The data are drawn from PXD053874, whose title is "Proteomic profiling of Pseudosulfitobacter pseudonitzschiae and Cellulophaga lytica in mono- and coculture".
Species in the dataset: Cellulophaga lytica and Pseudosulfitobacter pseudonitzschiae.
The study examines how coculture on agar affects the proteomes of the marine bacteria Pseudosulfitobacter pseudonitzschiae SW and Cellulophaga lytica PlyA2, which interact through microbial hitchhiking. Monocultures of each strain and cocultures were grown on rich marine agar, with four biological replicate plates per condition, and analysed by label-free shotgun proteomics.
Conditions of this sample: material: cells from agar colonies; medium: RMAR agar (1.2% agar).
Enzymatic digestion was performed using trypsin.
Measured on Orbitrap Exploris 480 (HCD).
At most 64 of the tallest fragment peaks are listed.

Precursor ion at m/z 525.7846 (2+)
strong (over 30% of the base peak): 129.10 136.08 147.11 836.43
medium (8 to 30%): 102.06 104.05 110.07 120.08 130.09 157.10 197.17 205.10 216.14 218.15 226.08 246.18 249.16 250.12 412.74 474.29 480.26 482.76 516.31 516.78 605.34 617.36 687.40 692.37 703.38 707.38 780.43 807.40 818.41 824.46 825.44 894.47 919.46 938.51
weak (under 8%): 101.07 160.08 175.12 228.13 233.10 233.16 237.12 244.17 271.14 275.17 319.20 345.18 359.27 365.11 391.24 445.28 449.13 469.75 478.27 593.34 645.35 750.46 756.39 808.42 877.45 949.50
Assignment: GVNYTAGLQK
Match probability: 99%
Elemental formula: C46H75N13O15
Theoretical neutral mass: 1049.5506 Da
Protein: 4-hydroxythreonine-4-phosphate dehydrogenase (Celly_1271, F0RGS0)
Protein positions: 283-292
Neutral mass: 1049.555 Da
Stretches of unproven order: G1-V2, G7-L8
Ions assigned: 129.10 a2, 136.08 imm. Y, 147.11 y1, 617.36 y6, 130.09 y1-NH3, 894.47 y8, 516.31 y5, 157.10 b2, 780.43 y7, 516.78 precursor-H2O++, 271.14 b3, 445.28 y4, 877.45 y8-NH3, 101.07 imm. Q, 275.17 y2
Apparently also in the isolation window: MTDPSQFPK/2 at m/z 525.75, with 233.10 b2, 244.17 y2, 391.24 y3, 703.38 y6, 818.41 y7, 919.46 y8